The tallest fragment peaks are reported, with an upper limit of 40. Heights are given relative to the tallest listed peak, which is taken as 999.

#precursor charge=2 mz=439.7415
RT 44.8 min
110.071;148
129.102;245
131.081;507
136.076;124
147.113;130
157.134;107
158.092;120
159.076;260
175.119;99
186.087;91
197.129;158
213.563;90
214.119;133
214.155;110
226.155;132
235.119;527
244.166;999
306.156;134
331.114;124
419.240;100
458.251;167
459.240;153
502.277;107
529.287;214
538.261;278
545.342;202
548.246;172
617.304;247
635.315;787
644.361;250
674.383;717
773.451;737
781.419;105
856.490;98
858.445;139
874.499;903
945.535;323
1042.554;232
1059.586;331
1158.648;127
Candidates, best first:
1) PHALTDPK (99%)
Monoisotopic mass: 877.4658 Da | Precursor error: +3.0 ppm | Explained intensity: 37% | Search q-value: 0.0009 | Termini: one end was not made by the enzyme | Residues whose order the peaks leave open: T5-D6
Ions assigned: 110.071 = immonium H | 129.102 = y1-18 | 147.113 = y1 | 226.155 = y2-18 | 235.119 = b2 | 244.166 = y2 | 306.156 = b3 | 419.240 = b4 | 502.277 = b5-18 | 617.304 = b6-18 | 635.315 = b6 | 644.361 = y6 | 781.419 = y7

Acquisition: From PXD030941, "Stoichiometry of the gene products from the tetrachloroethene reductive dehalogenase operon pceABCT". The proteins underwent trypsin digestion. Mass spectrometer: Orbitrap Exploris 480.